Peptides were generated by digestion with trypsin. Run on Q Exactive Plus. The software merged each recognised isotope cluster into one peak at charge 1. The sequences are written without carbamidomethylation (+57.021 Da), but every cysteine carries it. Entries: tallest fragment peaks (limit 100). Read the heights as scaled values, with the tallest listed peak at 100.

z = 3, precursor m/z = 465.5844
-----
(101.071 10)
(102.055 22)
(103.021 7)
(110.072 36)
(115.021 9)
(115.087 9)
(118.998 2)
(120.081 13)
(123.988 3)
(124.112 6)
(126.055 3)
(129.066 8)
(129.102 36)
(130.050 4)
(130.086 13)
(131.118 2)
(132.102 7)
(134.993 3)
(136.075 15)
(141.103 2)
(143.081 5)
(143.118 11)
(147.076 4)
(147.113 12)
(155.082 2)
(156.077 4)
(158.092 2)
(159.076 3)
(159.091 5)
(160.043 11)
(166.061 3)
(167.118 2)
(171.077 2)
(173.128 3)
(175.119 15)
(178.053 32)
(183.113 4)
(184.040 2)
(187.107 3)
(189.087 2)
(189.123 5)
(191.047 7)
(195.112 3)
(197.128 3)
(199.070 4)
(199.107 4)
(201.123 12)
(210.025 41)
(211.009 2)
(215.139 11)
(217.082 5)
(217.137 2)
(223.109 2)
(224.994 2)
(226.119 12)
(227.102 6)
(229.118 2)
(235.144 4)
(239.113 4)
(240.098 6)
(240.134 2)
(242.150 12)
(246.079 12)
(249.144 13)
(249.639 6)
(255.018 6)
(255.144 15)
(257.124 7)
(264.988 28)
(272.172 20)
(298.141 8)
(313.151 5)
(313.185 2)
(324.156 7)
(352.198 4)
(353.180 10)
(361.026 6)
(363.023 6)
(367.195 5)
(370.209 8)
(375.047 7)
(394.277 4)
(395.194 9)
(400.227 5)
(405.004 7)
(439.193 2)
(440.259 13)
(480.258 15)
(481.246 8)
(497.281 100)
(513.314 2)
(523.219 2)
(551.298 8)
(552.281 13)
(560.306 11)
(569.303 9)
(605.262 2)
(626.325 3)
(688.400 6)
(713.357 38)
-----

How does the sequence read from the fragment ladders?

The precursor at m/z 465.5844, charge 3+, has a neutral mass of 1393.731 Da.

With water plus a proton (19.018) as the starting point, the y ladder from the C-terminus reads:
y1 175.119: +156.101 = R
y2 272.172: +97.053 = P
y3 400.227: +128.055 = Q
y4 497.281: +97.054 = P
y5 626.325: +129.044 = E
y6 713.357: +87.032 = S
Subtract the last y ion from the whole peptide (MH+): 681.38 = an unread stretch

The b-ion series, read from the N-terminus, with a start of 1.007 (one proton):
b2 257.124: +256.117 = a mass that would fit Q + Q
b3 370.209: +113.085 = L/I
b5 569.303: +199.094 = tentatively A + Q, order unknown

b 569.303 plus y 713.357 differs from the neutral mass plus two protons by 113.09 = L/I

That gives (256.117 Da)L(199.094 Da)LSEPQPR; these steps do not settle the rest. Any L could be I.

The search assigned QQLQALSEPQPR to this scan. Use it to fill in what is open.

256.117 Da is QQ, whose residues add up to 256.117.
199.094 Da is QA, whose residues add up to 199.096.
Total: 1393.731 Da calculated, 1393.731 Da from the precursor.

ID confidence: 99%
Ion assignments:
a1+ 101.071
imm(E) 102.055
y1-NH3+ 158.092
y1+ 175.119
b2-H2O+ 239.113
b2-NH3+ 240.098
y4++ 249.144
y2-NH3+ 255.144
b2+ 257.124
y2+ 272.172
internal LQA 313.185
b3-H2O+ 352.198
b3-NH3+ 353.180
b3+ 370.209
y3+ 400.227
b4-H2O+ 480.258
b4-NH3+ 481.246
y4+ 497.281
b5-H2O+ 551.298
b5-NH3+ 552.281
b5+ 569.303
y5+ 626.325
y6+ 713.357